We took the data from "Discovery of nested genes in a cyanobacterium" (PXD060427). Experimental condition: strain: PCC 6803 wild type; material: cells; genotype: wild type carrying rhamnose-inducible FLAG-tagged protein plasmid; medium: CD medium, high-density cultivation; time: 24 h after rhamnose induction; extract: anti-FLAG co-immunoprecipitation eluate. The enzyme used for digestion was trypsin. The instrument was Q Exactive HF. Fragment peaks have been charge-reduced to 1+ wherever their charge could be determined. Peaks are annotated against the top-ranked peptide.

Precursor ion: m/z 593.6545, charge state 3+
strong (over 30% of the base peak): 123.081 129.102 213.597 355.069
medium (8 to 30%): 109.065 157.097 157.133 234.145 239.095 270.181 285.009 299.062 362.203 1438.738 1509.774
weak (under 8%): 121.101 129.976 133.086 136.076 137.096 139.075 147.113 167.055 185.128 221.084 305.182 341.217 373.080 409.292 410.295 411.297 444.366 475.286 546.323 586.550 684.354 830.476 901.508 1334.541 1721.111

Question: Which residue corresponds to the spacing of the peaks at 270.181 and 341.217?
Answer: The separation is 71.036, consistent with alanine (A) at residue mass 71.037.

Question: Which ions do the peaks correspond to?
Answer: 147.113 (y1 +K), 234.145 (y2 +S), 305.182 (y3 +A), 362.203 (y4 +G), 475.286 (y5 +L), 546.323 (y6 +A), 830.476 (y9 +QGV), 901.508 (y10 +A), 684.354 (y15(2+)), 1438.738 (y16 +A), 1509.774 (y17 +A), 157.097 (b2 +GV), 270.181 (b3 +I), 341.217 (b4 +A), 129.102 (a2)

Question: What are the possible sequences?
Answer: GVIAASAGNHAQGVALGASK (0.99)

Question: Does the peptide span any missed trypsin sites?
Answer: Zero.